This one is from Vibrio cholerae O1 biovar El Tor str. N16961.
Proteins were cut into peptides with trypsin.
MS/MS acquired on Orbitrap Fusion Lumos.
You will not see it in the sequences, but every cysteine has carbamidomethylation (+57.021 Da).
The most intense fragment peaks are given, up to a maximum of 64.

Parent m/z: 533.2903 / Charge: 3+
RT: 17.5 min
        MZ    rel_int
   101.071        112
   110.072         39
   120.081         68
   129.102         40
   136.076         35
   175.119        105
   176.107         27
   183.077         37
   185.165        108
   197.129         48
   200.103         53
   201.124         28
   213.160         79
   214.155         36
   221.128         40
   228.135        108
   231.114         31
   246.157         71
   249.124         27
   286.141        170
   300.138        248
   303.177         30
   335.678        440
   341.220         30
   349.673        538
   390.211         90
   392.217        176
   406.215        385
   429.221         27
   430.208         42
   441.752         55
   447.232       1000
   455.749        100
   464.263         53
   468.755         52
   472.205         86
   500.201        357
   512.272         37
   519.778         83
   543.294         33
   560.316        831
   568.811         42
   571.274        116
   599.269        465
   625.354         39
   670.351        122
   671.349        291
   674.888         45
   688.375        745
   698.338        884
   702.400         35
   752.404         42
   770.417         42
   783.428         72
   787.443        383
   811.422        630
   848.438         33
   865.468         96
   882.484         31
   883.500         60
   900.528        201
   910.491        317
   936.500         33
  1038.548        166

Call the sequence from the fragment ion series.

The precursor has m/z 533.2903 and charge 3+, which gives a neutral mass of 1596.849 Da.

y ions in order from the C-terminus, measured from water plus a proton (19.018):
y1 175.119: +156.101 = R
y2 303.177: +128.058 = Q
y3 390.211: +87.034 = S
y4 447.232: +57.021 = G
y5 560.316: +113.084 = L/I
y6 688.375: +128.059 = Q
y7 787.443: +99.068 = V
y8 900.528: +113.085 = L/I
Delta mass, final y ion to intact peptide (MH+): 697.33 = a stretch that the mass alone does not identify

Reading from the N-terminal end, the b series starts at a proton (1.007):
b(n) 500.201: +499.194 = a stretch that the mass alone does not identify
b(n) 599.269: +99.068 = V
b(n) 698.338: +99.069 = V
b(n) 811.422: +113.084 = L/I
b(n) 910.491: +99.069 = V
b(n) 1038.548: +128.057 = Q

Together the steps give [499.194 Da]VVLVQLGSQR, with each open stretch written as its mass. Leu and Ile weigh the same, so both are written L.

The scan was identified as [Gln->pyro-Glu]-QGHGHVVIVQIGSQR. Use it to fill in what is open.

- [Gln->pyro-Glu]-QGHGH: calculated 499.193, observed 499.194
Whole peptide: calculated 1596.848 Da, measured 1596.849.

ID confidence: 99%
Peaks accounted for:
imm(Q)	101.07
imm(H)	110.07
y1	175.12
internal VI-CO	185.17
internal VI	213.16
internal VQ	228.14
b6²⁺	300.14
y2	303.18
internal IVQ	341.22
b7²⁺	349.67
y3	390.21
b8²⁺	406.22
y4-H2O	429.22
y4-NH3	430.21
y4	447.23
b9²⁺	455.75
a5	472.21
b5	500.20
b10²⁺	519.78
y5-NH3	543.29
y5	560.32
a6	571.27
b6	599.27
y6-NH3	671.35
y6	688.38
b7	698.34
y7-NH3	770.42
a8	783.43
y7	787.44
b8	811.42
y8-NH3	883.50
y8	900.53
b9	910.49
b10	1038.55